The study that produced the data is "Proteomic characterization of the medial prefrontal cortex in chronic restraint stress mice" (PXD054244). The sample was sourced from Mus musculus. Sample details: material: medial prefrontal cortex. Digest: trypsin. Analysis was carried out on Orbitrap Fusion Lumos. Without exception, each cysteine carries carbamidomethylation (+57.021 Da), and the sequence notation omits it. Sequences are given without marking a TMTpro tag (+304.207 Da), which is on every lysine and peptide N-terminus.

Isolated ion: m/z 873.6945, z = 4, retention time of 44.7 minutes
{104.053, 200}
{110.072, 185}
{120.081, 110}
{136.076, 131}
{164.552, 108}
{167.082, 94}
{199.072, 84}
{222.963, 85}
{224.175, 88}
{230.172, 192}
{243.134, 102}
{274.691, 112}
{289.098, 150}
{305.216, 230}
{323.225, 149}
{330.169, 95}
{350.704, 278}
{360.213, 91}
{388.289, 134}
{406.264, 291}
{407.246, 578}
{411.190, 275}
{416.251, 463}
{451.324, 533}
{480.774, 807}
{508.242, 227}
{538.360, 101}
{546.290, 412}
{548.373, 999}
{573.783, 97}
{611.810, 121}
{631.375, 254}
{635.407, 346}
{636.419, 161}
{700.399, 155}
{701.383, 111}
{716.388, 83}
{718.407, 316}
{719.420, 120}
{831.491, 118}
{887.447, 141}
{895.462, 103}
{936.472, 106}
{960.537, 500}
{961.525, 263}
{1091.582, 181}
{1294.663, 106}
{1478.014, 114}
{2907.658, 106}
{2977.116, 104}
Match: TPQSLEMMAIESPPPSEPAAAECQSPK (90%)
Modified residues: only the fixed ones
Explained intensity: 45%
Bonds covered: 9 of 26
Protein: Caskin-1 (Caskin1, Q6P9K8)
Protein positions: 626-652
Measured neutral mass: 3490.749 Da
Fragment matches: 104.053 [M immonium], 274.691 [y2^2+], 305.216 [whole tag], 330.169 [int(SLE)], 406.264 [b1], 411.190 [int(ESPP)], 451.324 [y1], 508.242 [int(PPPSE)], 548.373 [y2], 631.375 [b3], 635.407 [y3], 700.399 [b4-18], 701.383 [b4-17], 718.407 [b4], 831.491 [b5], 960.537 [b6], 1091.582 [b7]